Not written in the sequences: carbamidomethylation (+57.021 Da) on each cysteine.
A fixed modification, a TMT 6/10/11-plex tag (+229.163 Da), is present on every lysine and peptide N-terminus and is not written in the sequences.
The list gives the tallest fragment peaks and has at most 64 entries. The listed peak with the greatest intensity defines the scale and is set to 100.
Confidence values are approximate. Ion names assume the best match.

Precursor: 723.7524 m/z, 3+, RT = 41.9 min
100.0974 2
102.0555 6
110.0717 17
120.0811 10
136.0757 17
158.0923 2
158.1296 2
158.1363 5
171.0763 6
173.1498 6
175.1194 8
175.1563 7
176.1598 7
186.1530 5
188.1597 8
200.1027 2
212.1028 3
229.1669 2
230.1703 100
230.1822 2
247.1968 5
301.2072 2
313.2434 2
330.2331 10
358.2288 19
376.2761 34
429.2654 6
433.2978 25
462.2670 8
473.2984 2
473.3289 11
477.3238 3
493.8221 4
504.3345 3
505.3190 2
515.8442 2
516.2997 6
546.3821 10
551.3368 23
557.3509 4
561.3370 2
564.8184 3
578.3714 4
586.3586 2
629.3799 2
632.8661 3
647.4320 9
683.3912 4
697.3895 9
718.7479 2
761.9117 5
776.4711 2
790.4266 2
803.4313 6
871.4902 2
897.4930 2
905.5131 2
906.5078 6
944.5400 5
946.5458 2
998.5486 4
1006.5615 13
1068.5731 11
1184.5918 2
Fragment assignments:
376.2761	y1 +K
433.2978	y2 +G
546.3821	y3 +I
647.4320	y4 +T
776.4711	y5 +E
905.5131	y6 +E
1068.5731	y7 +Y
906.5078	y12²⁺
358.2288	b1 +Q
429.2654	b2 +A
516.2997	b3 +S
629.3799	b4 +L
493.8221	b5²⁺ +K
551.3368	b6²⁺ +D
632.8661	b7²⁺ +Y
697.3895	b8²⁺ +E
761.9117	b9²⁺ +E
897.4930	b12²⁺ +TIG
803.4313	b10-H2O²⁺
330.2331	a1
102.0555	imm E
136.0757	imm Y
230.1703	whole tag
Best match: QASLKDYEETIGK (confidence 99%)
Modifications: only the fixed ones; Error: +2.6 ppm; Explained intensity: 63%; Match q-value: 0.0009; Measured neutral mass: 2168.235 Da; Residues whose order the peaks leave open: none

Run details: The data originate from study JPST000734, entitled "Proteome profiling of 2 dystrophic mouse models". Sampled organism(s): Mus musculus. Conditions of this sample: strain: C57BL/6 background; material: tibialis anterior muscle; health: mixed: healthy and Duchenne muscular dystrophy models; multiplexed genotypes: wild type, mdx, mdx52 (3 mice each); fraction: IEF fraction 68. Digestion was done with trypsin. Run on Q Exactive, fragmented with HCD.